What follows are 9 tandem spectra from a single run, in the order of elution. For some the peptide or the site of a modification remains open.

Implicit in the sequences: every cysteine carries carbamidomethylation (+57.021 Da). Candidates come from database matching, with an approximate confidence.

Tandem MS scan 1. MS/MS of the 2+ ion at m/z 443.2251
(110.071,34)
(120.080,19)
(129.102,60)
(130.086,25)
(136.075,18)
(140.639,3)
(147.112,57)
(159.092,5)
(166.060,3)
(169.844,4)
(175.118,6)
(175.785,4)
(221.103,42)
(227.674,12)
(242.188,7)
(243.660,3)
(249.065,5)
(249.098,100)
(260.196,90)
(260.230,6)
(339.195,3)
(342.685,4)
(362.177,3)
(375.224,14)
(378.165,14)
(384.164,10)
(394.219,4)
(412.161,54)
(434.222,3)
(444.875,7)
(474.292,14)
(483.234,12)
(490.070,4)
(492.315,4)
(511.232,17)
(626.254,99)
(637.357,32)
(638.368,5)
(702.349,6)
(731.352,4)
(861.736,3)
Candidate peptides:
1. (pyro)-EHYVDLK, probability 75%
Ions assigned:
249.10: b2
626.25: b5
260.20: y2
129.10: y1-H2O
147.11: y1
412.16: b3
221.10: a2
110.07: imm(H)
637.36: y5
130.09: y1-NH3
136.08: imm(Y)
511.23: b4
474.29: y4
378.17: internal YVD
375.22: y3
483.23: a4
384.16: a3
242.19: y2-H2O
434.22: p-H2O^2

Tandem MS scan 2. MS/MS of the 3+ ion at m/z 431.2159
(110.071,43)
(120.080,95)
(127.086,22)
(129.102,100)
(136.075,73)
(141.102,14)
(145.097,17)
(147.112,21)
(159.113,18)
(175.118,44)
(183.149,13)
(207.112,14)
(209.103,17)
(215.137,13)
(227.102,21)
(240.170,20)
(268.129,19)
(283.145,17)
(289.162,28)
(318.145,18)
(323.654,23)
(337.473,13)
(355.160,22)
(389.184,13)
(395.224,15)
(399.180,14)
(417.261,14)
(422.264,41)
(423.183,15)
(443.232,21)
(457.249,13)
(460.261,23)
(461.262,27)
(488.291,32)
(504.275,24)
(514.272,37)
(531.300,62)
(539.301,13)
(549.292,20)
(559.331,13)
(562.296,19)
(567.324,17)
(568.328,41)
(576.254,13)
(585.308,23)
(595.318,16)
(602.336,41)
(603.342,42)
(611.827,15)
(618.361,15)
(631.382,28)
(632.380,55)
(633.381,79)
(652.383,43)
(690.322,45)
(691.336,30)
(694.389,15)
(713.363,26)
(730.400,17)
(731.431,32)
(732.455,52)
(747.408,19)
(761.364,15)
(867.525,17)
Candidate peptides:
1. FSTPEQAAK(carb)NR, probability 90%
Molecular formula: C54H86N18O19 | Share of listed intensity explained: 29% | Backbone bonds with an ion: 6 of 10 | Residues the ladder does not order: F1-E5
Ions assigned:
120.08: imm(F)
531.30: y4
690.32: b6
175.12: y1
602.34: y5
514.27: y4-NH3
289.16: y2
713.36: y6-NH3
460.26: y3
585.31: y5-NH3
355.16: internal PEQ
443.23: y3-NH3
318.15: b3-H2O
730.40: y6
207.11: a2

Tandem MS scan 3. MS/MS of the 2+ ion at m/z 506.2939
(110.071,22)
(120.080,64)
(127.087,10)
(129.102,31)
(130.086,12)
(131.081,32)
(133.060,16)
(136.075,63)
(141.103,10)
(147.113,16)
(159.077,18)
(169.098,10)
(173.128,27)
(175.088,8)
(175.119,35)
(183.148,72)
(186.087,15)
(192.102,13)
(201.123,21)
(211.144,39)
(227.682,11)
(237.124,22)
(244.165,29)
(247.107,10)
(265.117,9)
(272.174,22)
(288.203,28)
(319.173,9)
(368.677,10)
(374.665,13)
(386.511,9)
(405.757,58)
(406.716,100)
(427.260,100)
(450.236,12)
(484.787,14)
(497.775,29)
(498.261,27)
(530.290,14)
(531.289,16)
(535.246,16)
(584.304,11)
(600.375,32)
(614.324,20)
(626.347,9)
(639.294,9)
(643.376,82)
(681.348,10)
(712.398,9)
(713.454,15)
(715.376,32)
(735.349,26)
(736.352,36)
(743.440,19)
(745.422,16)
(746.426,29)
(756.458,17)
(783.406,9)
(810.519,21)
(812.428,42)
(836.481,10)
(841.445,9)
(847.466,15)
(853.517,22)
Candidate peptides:
1. SAPILDK(carb)PK, probability 90%
Molecular formula: C45H78N12O14 | Share of listed intensity explained: 27% | Backbone bonds with an ion: 6 of 8 | Residues the ladder does not order: S1-A2, D6-K7
Ions assigned:
427.26: y7^2
643.38: y5
131.08: a2
129.10: y1-H2O
244.17: y2
497.78: p-NH3^2
853.52: y7
159.08: b2
756.46: y6
147.11: y1
847.47: b8-H2O
530.29: y4
130.09: y1-NH3
836.48: y7-NH3
626.35: y5-NH3

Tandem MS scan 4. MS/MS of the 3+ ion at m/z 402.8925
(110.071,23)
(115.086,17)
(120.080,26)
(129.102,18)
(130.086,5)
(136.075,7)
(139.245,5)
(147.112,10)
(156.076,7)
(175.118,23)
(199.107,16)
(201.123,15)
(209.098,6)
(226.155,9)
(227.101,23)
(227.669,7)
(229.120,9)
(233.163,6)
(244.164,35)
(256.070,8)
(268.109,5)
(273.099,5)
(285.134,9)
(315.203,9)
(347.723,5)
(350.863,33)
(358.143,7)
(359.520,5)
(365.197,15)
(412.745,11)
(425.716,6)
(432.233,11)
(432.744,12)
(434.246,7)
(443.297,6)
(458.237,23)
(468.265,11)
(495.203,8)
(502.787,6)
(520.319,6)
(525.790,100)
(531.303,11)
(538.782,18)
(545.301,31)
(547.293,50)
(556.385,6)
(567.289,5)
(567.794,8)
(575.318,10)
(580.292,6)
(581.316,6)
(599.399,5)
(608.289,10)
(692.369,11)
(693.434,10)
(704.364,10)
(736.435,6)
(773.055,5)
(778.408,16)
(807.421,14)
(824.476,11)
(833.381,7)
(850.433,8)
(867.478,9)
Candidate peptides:
1. (carb)-IPEMHLKAPK, probability 70%
Ions assigned:
525.79: y9^2
244.16: y2
350.86: y9^3
110.07: imm(H)
129.10: a1
824.48: y7
468.27: y8-H2O^2
412.75: y7^2
693.43: y6
147.11: y1
226.16: a2
315.20: y3
495.20: internal PEMH
358.14: internal PEM
443.30: y4
556.39: y5
130.09: y1-NH3

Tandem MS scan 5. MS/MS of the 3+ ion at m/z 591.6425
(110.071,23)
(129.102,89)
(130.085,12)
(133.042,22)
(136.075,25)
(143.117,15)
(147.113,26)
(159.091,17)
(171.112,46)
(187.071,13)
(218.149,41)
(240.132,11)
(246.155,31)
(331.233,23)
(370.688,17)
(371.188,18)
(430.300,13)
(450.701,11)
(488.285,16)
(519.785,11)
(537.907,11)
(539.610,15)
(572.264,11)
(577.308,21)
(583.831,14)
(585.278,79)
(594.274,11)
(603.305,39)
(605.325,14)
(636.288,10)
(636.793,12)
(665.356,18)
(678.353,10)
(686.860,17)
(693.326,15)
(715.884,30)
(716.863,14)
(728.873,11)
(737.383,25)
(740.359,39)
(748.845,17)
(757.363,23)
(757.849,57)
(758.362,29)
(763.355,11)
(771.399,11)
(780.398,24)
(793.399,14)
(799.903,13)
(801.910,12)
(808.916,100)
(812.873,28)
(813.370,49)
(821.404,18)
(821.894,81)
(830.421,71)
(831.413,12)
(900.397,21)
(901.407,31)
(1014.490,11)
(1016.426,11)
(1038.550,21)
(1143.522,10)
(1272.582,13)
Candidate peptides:
1. LGETYK(carb)DHENIVIAK, probability 85%
Molecular formula: C78H125N21O26 | Share of listed intensity explained: 39% | Backbone bonds with an ion: 10 of 14 | Residues the ladder does not order: D7-I11
Ions assigned:
129.10: y1-H2O
821.89: y14-NH3^2
830.42: y14^2
171.11: b2
218.15: y2
147.11: y1
737.38: y12^2
136.08: imm(Y)
331.23: y3
110.07: imm(H)
1038.55: y9
821.40: y14-H2O^2
686.86: y11^2
143.12: a2
793.40: y13-NH3^2
605.33: y10^2
430.30: y4
801.91: y13^2
130.09: y1-NH3
728.87: y12-NH3^2
519.79: y9^2
678.35: y11-NH3^2

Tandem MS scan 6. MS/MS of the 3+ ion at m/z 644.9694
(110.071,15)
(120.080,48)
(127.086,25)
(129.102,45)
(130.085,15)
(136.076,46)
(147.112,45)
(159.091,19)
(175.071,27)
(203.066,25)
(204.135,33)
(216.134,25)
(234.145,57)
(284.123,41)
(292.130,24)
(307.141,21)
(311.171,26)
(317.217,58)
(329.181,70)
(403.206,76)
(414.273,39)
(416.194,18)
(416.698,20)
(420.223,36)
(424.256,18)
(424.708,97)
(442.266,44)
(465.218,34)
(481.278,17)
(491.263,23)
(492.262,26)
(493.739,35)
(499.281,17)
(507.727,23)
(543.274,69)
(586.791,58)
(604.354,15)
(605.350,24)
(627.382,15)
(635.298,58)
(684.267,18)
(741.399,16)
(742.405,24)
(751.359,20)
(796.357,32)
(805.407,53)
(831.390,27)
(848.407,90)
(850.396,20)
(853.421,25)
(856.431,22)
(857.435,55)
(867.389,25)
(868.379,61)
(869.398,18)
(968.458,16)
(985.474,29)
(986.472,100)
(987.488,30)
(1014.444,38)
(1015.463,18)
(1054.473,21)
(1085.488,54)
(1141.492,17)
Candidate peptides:
1. MGLGHEQGFGAPCLK(carb)CK, probability 40%
Ions assigned:
424.71: y6^2
848.41: y6
1085.49: b11
120.08: imm(F)
147.11: y1
129.10: y1-H2O
1014.44: b10
831.39: y6-NH3
507.73: b10^2
307.14: y2
751.36: y5
416.19: y6-NH3^2
110.07: imm(H)
130.09: y1-NH3

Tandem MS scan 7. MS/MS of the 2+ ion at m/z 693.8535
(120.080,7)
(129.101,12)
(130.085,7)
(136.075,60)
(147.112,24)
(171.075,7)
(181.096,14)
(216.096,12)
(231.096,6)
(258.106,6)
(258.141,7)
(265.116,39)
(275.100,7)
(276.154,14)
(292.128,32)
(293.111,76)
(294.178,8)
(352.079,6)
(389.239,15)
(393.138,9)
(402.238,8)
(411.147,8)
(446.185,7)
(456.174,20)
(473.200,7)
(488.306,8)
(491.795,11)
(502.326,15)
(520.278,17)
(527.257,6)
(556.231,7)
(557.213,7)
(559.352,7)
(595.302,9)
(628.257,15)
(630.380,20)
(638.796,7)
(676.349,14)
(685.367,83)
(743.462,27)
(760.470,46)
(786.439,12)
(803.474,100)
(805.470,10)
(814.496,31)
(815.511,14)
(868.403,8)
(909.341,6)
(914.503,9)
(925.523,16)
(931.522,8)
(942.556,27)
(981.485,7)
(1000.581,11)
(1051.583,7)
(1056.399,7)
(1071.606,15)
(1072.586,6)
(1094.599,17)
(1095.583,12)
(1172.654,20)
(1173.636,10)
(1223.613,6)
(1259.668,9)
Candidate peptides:
1. YEYQPFAGK(carb)IK, probability 90%
Molecular formula: C66H95N15O18 | Share of listed intensity explained: 38% | Backbone bonds with an ion: 5 of 10 | Residues the ladder does not order: Y1-E2, P5-F6, A7-I10
Ions assigned:
803.47: y7
293.11: b2
136.08: imm(Y)
265.12: a2
147.11: y1
456.17: b3
1094.60: y9
786.44: y7-NH3
129.10: y1-H2O
914.50: y8-NH3
931.52: y8
402.24: y7^2
120.08: imm(F)
275.10: b2-H2O
130.09: y1-NH3
559.35: y5

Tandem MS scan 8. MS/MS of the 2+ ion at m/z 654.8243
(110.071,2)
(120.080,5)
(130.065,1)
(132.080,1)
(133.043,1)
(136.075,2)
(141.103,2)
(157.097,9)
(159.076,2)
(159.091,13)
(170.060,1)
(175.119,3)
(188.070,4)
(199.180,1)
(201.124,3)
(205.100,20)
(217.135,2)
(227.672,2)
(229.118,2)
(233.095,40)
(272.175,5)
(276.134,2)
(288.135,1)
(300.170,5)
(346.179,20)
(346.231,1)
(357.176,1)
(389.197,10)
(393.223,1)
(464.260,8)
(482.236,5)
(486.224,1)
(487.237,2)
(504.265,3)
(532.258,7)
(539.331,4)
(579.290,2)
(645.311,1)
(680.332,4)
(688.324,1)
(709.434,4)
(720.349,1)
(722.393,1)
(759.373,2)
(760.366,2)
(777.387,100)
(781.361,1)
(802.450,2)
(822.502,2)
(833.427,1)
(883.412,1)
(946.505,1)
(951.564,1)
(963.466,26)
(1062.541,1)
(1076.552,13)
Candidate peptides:
1. TMLWPTDAAFR, probability 99%
Molecular formula: C60H89N15O16S | Share of listed intensity explained: 82% | Backbone bonds with an ion: 8 of 10 | Residues the ladder does not order: T1-M2, A9-F10
Ions assigned:
777.39: y7
233.10: b2
963.47: y8
205.10: a2
346.18: b3
159.09: imm(W)
1076.55: y9
389.20: y7^2
464.26: y4
532.26: b4
120.08: imm(F)
272.18: internal LW-CO
482.24: y8^2
300.17: internal LW
680.33: y6
504.27: a4
175.12: y1
579.29: y5
760.37: y7-NH3
759.37: y7-H2O
393.22: y3

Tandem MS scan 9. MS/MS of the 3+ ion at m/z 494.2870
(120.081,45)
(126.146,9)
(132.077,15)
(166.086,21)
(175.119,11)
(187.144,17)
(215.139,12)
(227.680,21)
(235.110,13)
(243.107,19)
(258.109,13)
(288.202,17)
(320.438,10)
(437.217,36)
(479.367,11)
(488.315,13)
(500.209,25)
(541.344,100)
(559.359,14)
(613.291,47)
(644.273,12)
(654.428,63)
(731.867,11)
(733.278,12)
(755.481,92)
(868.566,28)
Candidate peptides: unidentified

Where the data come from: Sample from Homo sapiens. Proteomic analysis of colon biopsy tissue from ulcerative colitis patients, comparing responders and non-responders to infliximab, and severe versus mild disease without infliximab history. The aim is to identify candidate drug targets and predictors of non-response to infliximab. Conditions of this sample: material: colon biopsy tissue; clinical group: severe ulcerative colitis; treatment: none (no infliximab history). The protein sample was treated with trypsin for digestion. MS2 spectra: HCD, acquired on Orbitrap Exploris 480.